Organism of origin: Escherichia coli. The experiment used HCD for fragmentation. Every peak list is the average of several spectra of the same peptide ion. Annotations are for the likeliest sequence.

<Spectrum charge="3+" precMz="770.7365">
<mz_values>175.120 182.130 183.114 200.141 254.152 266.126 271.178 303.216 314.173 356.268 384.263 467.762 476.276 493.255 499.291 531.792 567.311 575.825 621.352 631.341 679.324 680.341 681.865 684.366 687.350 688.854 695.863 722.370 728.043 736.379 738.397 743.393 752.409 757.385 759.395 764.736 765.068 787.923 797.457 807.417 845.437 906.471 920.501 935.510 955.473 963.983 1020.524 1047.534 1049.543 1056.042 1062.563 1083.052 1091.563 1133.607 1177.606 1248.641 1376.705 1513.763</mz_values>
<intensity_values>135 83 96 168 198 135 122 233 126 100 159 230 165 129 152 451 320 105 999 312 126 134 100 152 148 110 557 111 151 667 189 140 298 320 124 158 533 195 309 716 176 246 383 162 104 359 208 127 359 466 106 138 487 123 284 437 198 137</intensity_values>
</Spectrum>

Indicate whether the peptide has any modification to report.
The answer is yes: deamidation on N16.

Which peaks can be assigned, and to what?
303.216: y2; 621.352: y5; 736.379: y6; 807.417: y7; 920.501: y8; 1049.543: y9; 1177.606: y10; 1248.641: y11; 1376.705: y12; 688.854: y12(2+); 1513.763: y13; 757.385: y13(2+); 906.471: y16(2+); 963.983: y17(2+); 1020.524: y18(2+); 1056.042: y19(2+); 1091.563: y20(2+); 728.043: y20(3+); 200.141: b2; 271.178: b3; 384.263: b4; 499.291: b5; 684.366: b7; 797.457: b8; 467.762: b9(2+); 531.792: b10(2+); 1133.607: b11; 567.311: b11(2+); 631.341: b12(2+); 695.863: b13(2+); 752.409: b14(2+); 787.923: b15(2+); 845.437: b16(2+); 680.341: y12-NH3(2+); 955.473: y17-NH3(2+); 1047.534: y19-NH3(2+); 1083.052: y20-NH3(2+); 182.130: b2-H2O; 183.114: b2-NH3; 254.152: b3-NH3; 687.350: b13-NH3(2+); 743.393: b14-H2O(2+); 356.268: a4; 764.736: prec-H2O(3+); 765.068: prec-NH3(3+); 266.126: internal-HQ; 314.173: internal-ELA

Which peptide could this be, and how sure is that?
KAAIDNAIHQAQELAN[Deamidated]GFNRK, near certain